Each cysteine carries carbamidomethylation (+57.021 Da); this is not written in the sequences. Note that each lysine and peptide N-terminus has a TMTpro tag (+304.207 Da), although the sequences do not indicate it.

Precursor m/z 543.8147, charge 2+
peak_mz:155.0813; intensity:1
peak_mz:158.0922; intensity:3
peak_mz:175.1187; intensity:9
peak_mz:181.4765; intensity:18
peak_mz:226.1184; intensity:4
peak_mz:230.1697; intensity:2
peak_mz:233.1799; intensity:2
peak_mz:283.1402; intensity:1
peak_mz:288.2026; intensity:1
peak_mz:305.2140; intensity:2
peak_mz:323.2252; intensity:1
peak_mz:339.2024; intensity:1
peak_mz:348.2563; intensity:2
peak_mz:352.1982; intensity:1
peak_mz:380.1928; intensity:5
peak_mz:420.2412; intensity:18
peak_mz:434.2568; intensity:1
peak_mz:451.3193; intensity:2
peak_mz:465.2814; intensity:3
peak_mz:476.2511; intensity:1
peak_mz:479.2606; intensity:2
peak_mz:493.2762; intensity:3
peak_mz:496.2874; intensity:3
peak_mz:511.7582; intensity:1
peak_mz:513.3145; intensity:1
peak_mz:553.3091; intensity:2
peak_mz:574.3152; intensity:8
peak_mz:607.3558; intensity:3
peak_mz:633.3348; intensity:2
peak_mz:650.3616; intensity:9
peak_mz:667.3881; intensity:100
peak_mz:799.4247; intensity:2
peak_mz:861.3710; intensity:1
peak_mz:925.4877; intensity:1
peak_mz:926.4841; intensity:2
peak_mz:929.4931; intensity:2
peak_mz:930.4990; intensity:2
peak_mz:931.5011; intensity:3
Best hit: DPGPQLR 80%
Observed mass: 1085.615 Da
Identified fragments: 667.3881 y(6) | 420.2412 b(1) | 650.3616 y(6)-NH3 | 175.1187 y(1) | 574.3152 b(3) | 380.1928 internal PGPQ | 226.1184 internal PQ | 493.2762 internal PGPQL | 158.0922 y(1)-NH3 | 496.2874 y(4)-NH3 | 305.2140 intact tag | 799.4247 b(5) | 553.3091 y(5)-NH3 | 513.3145 y(4) | 283.1402 internal GPQ | 339.2024 internal PQL | 288.2026 y(2) | 155.0813 internal PG

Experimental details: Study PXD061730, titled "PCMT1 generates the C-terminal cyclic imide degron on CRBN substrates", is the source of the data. Species in the dataset: Homo sapiens and Mus musculus. Sample details: run type: fraction series; material: hippocampus; tmt channels: wild type and Crbn knockout mice (4 each); fraction: 14. Peptides were produced with trypsin as the protease. Fragmentation was carried out by HCD, with Orbitrap Eclipse as the instrument.